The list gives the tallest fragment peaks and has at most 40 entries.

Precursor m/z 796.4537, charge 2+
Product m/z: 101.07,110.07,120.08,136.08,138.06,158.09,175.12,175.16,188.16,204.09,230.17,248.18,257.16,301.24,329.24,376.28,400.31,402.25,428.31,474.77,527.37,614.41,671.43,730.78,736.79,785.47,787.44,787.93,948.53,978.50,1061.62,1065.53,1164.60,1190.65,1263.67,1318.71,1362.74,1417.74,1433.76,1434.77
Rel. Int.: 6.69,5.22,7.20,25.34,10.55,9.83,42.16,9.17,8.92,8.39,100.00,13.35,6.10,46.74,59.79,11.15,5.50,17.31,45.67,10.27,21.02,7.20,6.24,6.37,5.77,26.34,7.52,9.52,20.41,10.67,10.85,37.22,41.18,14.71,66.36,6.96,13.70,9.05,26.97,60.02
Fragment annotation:
m/z 175.12: y1 +R
m/z 402.25: y3 +QV
m/z 978.50: y8
m/z 1065.53: y9 +S
m/z 1164.60: y10 +V
m/z 1263.67: y11 +V
m/z 329.24: b1 +(+229.16)-V
m/z 428.31: b2 +V
m/z 527.37: b3 +V
m/z 614.41: b4 +S
m/z 671.43: b5 +G
m/z 785.47: b6 +N
m/z 948.53: b7 +Y
m/z 1061.62: b8 +L
m/z 1190.65: b9 +E
m/z 1318.71: b10 +Q
m/z 158.09: y1-NH3
m/z 257.16: y2-NH3
m/z 301.24: a1
m/z 400.31: a2
m/z 787.93: p-NH3++
m/z 101.07: imm(Q)
m/z 136.08: imm(Y)
m/z 230.17: cleaved tag
Leading candidate: (+229.16)-VVVSGNYLEQVR
ID confidence: firm, 99%
Mods: a TMT 6/10/11-plex tag on the N-terminus; Theoretical neutral mass: 1590.8932 Da; Precursor mass error: -0.3 ppm; Backbone bonds with an ion: 11 of 11; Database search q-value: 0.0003; Precursor neutral mass: 1590.893 Da; Order not fixed by the main ion series: none

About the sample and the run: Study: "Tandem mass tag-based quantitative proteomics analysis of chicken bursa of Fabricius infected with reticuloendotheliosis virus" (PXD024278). The sample was taken from Gallus gallus. The sample: strain: specific-pathogen-free chicken; material: bursa of Fabricius; fraction: 8. The protease here was trypsin. Instrument = Q Exactive Plus; fragmentation = HCD.